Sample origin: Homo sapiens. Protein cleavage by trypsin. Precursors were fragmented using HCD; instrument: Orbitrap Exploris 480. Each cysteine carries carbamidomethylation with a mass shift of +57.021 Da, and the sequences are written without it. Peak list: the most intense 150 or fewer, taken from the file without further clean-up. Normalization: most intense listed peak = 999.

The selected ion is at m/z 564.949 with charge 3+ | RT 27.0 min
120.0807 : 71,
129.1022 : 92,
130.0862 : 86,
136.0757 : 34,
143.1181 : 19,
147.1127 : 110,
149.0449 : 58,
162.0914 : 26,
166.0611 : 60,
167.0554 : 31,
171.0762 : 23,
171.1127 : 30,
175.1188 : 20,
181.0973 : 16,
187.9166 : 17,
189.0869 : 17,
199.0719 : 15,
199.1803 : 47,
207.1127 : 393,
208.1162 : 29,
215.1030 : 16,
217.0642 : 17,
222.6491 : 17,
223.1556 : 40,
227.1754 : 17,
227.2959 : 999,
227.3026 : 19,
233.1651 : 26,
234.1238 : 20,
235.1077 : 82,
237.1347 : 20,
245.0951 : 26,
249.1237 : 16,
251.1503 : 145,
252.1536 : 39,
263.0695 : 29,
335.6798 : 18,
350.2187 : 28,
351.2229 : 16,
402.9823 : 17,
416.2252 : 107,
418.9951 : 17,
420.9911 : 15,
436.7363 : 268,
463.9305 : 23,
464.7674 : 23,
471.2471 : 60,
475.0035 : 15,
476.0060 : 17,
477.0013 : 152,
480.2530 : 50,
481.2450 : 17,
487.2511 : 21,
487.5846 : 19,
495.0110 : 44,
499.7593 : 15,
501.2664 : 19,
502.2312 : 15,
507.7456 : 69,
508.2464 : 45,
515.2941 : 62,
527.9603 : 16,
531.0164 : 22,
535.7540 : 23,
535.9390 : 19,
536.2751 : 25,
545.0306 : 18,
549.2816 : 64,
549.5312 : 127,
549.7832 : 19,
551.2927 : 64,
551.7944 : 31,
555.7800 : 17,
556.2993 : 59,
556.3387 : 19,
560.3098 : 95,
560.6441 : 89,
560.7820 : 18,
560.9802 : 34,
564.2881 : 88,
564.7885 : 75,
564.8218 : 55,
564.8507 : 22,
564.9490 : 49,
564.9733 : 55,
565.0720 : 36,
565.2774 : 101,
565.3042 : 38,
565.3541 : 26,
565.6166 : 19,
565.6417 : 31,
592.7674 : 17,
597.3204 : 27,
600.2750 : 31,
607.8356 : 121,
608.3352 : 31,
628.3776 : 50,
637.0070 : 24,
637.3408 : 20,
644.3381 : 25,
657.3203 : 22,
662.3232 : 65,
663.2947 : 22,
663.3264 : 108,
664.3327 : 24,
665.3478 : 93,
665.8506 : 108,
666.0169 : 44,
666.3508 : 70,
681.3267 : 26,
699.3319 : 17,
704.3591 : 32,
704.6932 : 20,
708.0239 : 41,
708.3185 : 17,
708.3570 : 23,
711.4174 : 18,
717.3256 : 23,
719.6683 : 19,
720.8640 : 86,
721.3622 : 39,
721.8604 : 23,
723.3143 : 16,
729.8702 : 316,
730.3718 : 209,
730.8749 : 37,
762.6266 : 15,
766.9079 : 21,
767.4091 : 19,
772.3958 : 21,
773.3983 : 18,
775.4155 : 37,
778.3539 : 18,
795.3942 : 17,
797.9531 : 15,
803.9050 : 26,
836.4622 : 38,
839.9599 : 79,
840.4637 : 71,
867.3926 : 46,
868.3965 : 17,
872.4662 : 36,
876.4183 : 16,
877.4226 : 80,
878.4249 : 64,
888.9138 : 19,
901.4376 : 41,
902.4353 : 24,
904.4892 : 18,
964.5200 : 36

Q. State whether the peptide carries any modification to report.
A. No.

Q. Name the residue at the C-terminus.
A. Lysine, written K.

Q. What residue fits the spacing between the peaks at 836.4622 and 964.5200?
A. The distance between the peaks is 128.0578, which fits the residue mass of glutamine (Q), 128.0586.

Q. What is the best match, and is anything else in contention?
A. SFEDIHQYREQIK (near certain)

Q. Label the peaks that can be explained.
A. 120.0807: imm(F); 129.1022: y1-H2O; 130.0862: y1-NH3; 136.0757: imm(Y); 147.1127: y1; 207.1127: a2; 208.1162: a2 isotope; 235.1077: b2; 535.9390: y12+++; 536.2751: y12+++ isotope; 551.2927: y8++; 551.7944: y8++ isotope; 564.9490: p+++; 607.8356: y9++; 608.3352: y9++ isotope; 665.3478: y10++; 665.8506: y10++ isotope; 666.3508: y10++ 2nd isotope; 708.3185: b11-H2O++; 717.3256: b11++; 720.8640: y11-H2O++; 721.3622: y11-H2O++ isotope; 721.8604: y11-H2O++ 2nd isotope; 729.8702: y11++; 730.3718: y11++ isotope; 730.8749: y11++ 2nd isotope; 836.4622: y6; 964.5200: y7